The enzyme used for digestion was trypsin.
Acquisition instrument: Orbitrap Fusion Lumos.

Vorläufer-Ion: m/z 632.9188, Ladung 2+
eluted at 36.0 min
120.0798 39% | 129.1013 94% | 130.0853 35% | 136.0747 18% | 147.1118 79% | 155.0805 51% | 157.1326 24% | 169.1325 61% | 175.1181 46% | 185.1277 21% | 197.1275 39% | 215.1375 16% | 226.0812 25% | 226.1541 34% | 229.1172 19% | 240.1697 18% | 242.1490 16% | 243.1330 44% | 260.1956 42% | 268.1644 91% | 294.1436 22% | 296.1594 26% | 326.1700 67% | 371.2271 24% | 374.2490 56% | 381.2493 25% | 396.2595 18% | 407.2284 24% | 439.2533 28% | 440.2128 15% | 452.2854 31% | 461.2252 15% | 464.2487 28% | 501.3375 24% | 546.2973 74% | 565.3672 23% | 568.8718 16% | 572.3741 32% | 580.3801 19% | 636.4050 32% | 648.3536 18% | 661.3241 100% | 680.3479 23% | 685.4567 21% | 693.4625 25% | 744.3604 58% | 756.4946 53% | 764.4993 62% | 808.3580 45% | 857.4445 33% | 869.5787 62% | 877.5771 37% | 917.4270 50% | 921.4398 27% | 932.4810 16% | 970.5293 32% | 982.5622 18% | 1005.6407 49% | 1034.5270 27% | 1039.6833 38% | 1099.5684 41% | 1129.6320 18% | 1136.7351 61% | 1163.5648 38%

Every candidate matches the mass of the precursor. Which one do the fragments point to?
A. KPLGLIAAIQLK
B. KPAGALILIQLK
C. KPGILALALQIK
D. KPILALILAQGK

Selected: C, KPGILALALQIK. The counts of b and y ions that match are 15 for A, 10 for B, 17 for C and 5 for D.

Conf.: 99%
Fragment annotation: y1-H2O (129.1013); y1-NH3 (130.0853); y1 (147.1118); b2 (226.1541); y2 (260.1956); PGI internal (268.1644); y3-NH3 (371.2271); PGIL internal (381.2493); b4 (396.2595); PGILA internal (452.2854); y4 (501.3375); PGILAL internal (565.3672); y11++ (568.8718); y5 (572.3741); b6 (580.3801); y6 (685.4567); b7 (693.4625); y7 (756.4946); b8 (764.4993); y8 (869.5787); b9 (877.5771); b10 (1005.6407); y10 (1039.6833); y11 (1136.7351)